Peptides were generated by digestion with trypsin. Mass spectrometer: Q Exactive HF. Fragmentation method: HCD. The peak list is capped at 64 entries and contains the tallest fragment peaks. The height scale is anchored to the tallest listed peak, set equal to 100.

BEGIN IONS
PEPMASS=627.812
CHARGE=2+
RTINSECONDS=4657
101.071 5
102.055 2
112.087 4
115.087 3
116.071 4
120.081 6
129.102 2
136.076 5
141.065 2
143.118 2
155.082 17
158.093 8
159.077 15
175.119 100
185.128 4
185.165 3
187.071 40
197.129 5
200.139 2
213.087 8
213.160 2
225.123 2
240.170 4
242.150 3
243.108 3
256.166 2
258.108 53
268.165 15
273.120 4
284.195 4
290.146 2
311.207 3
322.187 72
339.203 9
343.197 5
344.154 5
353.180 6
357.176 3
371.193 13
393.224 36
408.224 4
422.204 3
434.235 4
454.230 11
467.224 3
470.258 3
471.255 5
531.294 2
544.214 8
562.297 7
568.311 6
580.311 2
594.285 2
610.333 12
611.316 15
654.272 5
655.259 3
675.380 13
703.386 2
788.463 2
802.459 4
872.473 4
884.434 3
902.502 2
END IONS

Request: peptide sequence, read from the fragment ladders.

Converting the precursor at m/z 627.812 (2+) to neutral mass gives 1253.609 Da.

Start at 19.018 (water plus a proton) and follow the y series from the C-terminus:
y1 175.119: +156.101 = R
y2 322.187: +147.068 = F
y3 393.224: +71.037 = A
y4 544.214: +150.990 = C(+47.98)
y(n) 884.434: +340.220 = residues not identified by this step
Gap from the last y ion to MH+: 370.18 = residues not identified by this step

b series from the N-terminal end, starting value H+ (1.007):
b(n) 187.071: +186.064 = perhaps W, or A + D, or E + G (order unknown)
b(n) 258.108: +71.037 = A
b(n) 371.193: +113.085 = L/I
b(n) 470.258: +99.065 = V

Joining the ladders at b 470.258 and y 544.214: 241.15 = perhaps L/I + Q (order unknown)

Putting the steps together: [gap 186.064]ALV[gap 241.15]C[+47.9847]AFR. This is not a full sequence. Read L as L or I.

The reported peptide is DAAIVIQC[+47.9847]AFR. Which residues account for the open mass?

DA weighs 186.064, for the gap of 186.064.
IQ weighs 241.143, for the gap of 241.15.
The whole peptide comes to 1253.607 Da, against 1253.609 measured.

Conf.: 90%
Identified fragments: 175.119 (y1); 322.187 (y2); 258.108 (b3); 187.071 (b2); 393.224 (y3); 159.077 (a2); 371.193 (b4); 158.093 (y1-NH3); 544.214 (y4); 353.180 (b4-H2O); 120.081 (imm F); 343.197 (a4); 101.071 (imm Q); 185.128 (int(AI)); 112.087 (imm R-NH3); 284.195 (int(AIV)); 185.165 (int(IV-CO)); 242.150 (int(IQ)); 470.258 (b5); 884.434 (y7); 213.160 (int(IV)); 256.166 (int(AAI))